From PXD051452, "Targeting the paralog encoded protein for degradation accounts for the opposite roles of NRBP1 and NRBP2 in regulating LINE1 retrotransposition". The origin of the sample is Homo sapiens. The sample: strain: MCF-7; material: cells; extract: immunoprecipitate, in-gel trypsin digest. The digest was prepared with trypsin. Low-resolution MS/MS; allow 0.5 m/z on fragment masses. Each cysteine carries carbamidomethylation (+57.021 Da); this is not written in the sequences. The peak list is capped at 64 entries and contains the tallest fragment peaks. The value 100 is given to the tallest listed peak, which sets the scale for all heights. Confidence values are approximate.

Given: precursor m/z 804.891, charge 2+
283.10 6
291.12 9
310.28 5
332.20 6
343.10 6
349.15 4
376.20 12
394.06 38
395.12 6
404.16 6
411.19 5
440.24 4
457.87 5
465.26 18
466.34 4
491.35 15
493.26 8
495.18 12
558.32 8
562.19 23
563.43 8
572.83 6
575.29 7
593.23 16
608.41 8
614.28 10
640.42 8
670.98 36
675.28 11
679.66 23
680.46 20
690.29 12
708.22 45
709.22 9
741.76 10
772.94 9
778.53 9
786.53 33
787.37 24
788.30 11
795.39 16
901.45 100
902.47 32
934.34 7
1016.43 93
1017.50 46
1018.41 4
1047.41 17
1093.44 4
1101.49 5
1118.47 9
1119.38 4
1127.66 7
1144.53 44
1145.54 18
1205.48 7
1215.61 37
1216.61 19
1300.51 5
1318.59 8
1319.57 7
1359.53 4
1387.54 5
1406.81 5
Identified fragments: y(3) 291.12, b(3)-H2O 376.20, b(3) 394.06, b(3) isotope 395.12, y(4) 404.16, b(4) 465.26, b(4) isotope 466.34, y(5) 491.35, y(6) 562.19, y(11)++ 572.83, b(5)-H2O 575.29, b(5) 593.23, y(12)++ 608.41, y(13)-H2O++ 670.98, y(7) 675.28, y(13)++ 679.66, b(6)-H2O 690.29, b(6) 708.22, b(6) isotope 709.22, y(9) 901.45, y(9) isotope 902.47, b(8) 934.34, y(10) 1016.43, y(10) isotope 1017.50, b(9) 1047.41, b(10)-NH3 1101.49, b(10) 1118.47, b(10) isotope 1119.38, y(11) 1144.53, y(11) isotope 1145.54, b(11) 1205.48, y(12) 1215.61, y(12) isotope 1216.61, b(12)-H2O 1300.51, b(12) 1318.59, b(12) isotope 1319.57, b(13)-H2O 1387.54
Possible sequences:
  SYE[Methyl]AQDPEIASLSGK, highly likely
Modifications: methylation on E3
Monoisotopic mass: 1607.7679 Da
Cleavages seen: 10 of 14
Species: Homo sapiens
Residues the ladder does not order: S1-Y2, P7-E8, S13-K15